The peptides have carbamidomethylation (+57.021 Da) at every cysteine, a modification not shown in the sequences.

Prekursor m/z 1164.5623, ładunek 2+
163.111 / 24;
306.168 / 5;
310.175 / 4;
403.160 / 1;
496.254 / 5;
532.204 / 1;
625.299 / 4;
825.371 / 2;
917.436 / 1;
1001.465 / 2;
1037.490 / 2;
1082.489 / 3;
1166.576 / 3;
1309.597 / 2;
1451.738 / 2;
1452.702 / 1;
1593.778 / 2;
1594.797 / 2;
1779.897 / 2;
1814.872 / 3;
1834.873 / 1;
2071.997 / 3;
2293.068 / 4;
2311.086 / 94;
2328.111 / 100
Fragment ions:
y2+	310.18
b3-NH3+	403.16
y3+	496.25
b4-NH3+	532.20
y4+	625.30
y6+	825.37
b17-NH3++	1001.47
y8+	1082.49
y10+	1309.60
y11+	1451.74
y13+	1593.78
y15+	1779.90
b16-H2O+	1814.87
y17+	2072.00
precursor+	2328.11
Suggested sequence: QQYESVAAK[+14.0157]NLQEAEEWYK
Probability correct: 40%
Lower-ranked matches: another sequence or form, probability 60%

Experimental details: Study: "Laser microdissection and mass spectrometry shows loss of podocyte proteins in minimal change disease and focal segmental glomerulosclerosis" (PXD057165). The biological material was derived from Homo sapiens. The sample: material: kidney glomeruli (laser-microdissected, FFPE biopsy); clinical group: primary focal segmental glomerulosclerosis. Enzymatic digestion was performed using trypsin. These spectra were measured on Q Exactive.